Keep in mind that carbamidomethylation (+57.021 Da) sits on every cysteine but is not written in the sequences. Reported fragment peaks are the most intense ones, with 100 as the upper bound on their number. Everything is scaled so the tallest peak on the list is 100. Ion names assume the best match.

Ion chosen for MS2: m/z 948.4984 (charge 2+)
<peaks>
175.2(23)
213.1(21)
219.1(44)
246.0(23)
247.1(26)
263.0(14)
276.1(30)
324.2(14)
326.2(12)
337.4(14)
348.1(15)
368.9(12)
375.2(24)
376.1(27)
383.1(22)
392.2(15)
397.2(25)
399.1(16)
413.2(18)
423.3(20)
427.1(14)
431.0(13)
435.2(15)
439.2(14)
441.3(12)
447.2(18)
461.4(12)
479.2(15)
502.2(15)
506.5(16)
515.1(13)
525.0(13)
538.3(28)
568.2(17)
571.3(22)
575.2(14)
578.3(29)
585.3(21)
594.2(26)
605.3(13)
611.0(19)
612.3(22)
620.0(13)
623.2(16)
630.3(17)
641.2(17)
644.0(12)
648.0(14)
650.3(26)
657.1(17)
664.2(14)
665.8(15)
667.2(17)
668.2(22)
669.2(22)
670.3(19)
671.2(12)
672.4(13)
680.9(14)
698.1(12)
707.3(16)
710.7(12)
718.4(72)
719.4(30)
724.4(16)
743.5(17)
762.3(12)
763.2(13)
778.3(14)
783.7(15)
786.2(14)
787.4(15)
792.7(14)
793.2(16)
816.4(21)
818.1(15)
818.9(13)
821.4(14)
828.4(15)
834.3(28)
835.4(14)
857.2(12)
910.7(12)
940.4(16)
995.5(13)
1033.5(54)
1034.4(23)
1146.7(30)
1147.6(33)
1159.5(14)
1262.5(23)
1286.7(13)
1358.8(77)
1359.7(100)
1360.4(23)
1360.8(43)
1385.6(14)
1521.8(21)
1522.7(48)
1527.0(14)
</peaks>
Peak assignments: 175.2 [y1], 219.1 [a2], 247.1 [b2], 375.2 [b3], 441.3 [y4-NH3], 538.3 [b4], 571.3 [y5], 718.4 [y6], 719.4 [y6 M+1], 1033.5 [y9], 1034.4 [y9 M+1], 1146.7 [y10], 1358.8 [y12], 1521.8 [y13]
What it could be:
1. VFQYPDIAEDFLGLLR (secure)
Elemental formula: C90H134N20O25 | Error: -0.3 ppm | Intensity explained: 23% | Bonds covered: 8 of 15 | From protein: Toll-Interleukin receptor (Tery_4264, Q10WW3)

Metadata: Species sampled: Trichodesmium erythraeum IMS101. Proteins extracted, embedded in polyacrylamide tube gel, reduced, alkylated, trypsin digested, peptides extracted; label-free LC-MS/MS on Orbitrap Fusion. Sample details: strain: IMS101. Cleavage enzyme: trypsin. Mass spectrometer used: Orbitrap Fusion. Fragment tolerance: 0.5 m/z.